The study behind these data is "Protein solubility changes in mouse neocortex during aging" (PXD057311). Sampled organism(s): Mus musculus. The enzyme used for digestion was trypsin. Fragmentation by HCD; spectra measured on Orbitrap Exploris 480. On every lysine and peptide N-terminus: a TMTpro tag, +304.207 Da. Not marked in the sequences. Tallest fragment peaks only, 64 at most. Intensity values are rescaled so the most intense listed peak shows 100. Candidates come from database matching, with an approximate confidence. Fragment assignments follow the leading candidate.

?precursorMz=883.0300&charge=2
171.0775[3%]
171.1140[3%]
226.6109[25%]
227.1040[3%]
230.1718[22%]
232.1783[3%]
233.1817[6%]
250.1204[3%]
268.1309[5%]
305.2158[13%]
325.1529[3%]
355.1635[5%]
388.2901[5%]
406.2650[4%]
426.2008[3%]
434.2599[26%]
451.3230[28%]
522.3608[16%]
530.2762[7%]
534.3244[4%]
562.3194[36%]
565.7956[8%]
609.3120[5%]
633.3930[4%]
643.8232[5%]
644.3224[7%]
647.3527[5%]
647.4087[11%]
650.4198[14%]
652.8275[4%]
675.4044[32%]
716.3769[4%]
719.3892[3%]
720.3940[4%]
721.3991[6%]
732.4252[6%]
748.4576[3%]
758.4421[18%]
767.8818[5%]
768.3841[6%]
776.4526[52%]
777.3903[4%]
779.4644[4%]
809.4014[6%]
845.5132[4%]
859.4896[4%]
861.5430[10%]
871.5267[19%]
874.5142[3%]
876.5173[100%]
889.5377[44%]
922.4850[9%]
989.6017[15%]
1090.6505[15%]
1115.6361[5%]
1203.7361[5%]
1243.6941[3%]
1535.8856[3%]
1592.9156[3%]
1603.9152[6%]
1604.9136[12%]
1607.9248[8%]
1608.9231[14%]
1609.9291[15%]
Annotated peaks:
  451.3230 y1
  522.3608 y2
  650.4198 y3
  779.4644 y4
  876.5173 y5
  989.6017 y6
  1090.6505 y7
  1203.7361 y8
  434.2599 b1
  562.3194 b2
  675.4044 b3
  776.4526 b4
  889.5377 b5
  1115.6361 b7
  1243.6941 b8
  633.3930 y3-17
  859.4896 y5-17
  758.4421 b4-18
  871.5267 b5-18
  406.2650 a1
  534.3244 a2
  647.4087 a3
  748.4576 a4
  861.5430 a5
  874.5142 precursor-17(2+)
  227.1040 internal-PE
  355.1635 internal-PEQ
  426.2008 internal-PEQA
  305.2158 tag ion
Peptide call: EQITLPEQAK
Estimated confidence: very high
Close rivals: none close
Formula: C66[13C]14H135N15[15N]4O24 | Precursor mass error: +10.0 ppm | Explained intensity: 68% | Cleavages seen: 9 of 9 | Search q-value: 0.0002 | Observed mass: 1764.045 Da